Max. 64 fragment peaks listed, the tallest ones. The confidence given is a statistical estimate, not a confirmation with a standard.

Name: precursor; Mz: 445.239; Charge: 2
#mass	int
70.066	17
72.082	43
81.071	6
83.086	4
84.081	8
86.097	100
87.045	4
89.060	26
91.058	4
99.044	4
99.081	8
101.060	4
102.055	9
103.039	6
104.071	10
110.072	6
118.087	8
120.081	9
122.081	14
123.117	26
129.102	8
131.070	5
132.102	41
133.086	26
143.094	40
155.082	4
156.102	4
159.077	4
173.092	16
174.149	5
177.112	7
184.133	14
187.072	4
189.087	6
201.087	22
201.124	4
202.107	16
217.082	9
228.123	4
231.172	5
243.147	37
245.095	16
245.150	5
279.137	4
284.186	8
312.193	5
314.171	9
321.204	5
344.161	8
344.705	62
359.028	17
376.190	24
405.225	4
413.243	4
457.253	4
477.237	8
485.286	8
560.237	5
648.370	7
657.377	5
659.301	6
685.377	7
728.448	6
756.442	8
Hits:
#1 AELVTPM(+15.99)L (prob. 99%)
Chemical formula: C39H68N8O13S | Theoretical neutral mass: 888.4627 Da | Explained intensity: 36% | Cleavages seen: 6 of 7 | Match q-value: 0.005 | Source protein: Eukaryotic translation initiation factor 4 gamma 3 (EIF4G3, O43432) | Location: 1321-1328 | Order not shown by the fragments: A1-E2
Marked peaks: {"y1": 132.102, "y2": 279.137, "y3": 376.190, "y4": 477.237, "b2": 201.087, "b3": 314.171, "b4": 413.243, "y3-CH4SO": 312.193, "a2": 173.092, "imm(P)": 70.066, "imm(V)": 72.082, "imm(L/I)": 86.097, "imm(E)": 102.055}

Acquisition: Organism of origin: Homo sapiens. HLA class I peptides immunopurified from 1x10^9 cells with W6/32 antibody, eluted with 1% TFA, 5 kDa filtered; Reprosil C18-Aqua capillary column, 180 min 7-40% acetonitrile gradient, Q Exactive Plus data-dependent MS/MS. The analysis was done without digesting the sample with a protease. The fragments were produced by HCD.